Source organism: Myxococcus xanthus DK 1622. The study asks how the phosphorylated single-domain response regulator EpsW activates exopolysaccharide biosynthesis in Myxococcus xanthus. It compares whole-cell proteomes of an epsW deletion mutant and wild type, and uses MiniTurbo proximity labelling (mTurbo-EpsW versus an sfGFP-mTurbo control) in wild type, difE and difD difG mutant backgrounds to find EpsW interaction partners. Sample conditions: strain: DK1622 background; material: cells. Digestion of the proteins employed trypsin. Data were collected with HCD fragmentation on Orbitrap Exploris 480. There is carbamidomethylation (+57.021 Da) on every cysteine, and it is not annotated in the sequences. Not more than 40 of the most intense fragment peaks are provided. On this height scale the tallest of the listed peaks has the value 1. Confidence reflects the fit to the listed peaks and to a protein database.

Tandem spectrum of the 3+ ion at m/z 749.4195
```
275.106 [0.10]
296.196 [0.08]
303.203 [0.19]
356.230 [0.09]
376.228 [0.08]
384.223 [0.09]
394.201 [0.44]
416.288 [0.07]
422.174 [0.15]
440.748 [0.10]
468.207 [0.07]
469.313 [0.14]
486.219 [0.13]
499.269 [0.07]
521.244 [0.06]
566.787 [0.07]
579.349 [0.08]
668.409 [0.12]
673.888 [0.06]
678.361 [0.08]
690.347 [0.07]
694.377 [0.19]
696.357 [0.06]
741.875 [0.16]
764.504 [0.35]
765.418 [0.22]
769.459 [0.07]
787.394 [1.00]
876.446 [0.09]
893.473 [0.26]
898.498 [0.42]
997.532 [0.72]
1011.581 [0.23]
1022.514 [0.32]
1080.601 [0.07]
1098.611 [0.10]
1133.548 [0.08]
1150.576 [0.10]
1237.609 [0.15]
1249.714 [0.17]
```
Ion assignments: [(690.347, "y6"), (787.394, "y7"), (394.201, "y7²⁺"), (997.532, "y9"), (499.269, "y9²⁺"), (741.875, "y14²⁺"), (469.313, "b5"), (764.504, "b8"), (1249.714, "b13"), (673.888, "b14²⁺"), (296.196, "b3-NH3"), (356.230, "internal-KAGV"), (486.219, "internal-PGTTE")]
Match: IKAGVPVVPGTTEPIPSVEEAR
Chance of being right: 90%
Modifications: none
Molecular formula: C100H168N26O32
Theoretical neutral mass: 2245.2318 Da
Precursor mass error: +2.2 ppm
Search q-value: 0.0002
From protein: Propionyl-CoA carboxylase, alpha subunit (pccA, Q1DDA2)
Residues: 126-147
Taxon: Myxococcus xanthus
Specificity: one end was not made by the enzyme
Residues whose order the peaks leave open: I1-V5, P6-V8, P9-E13, S17-R22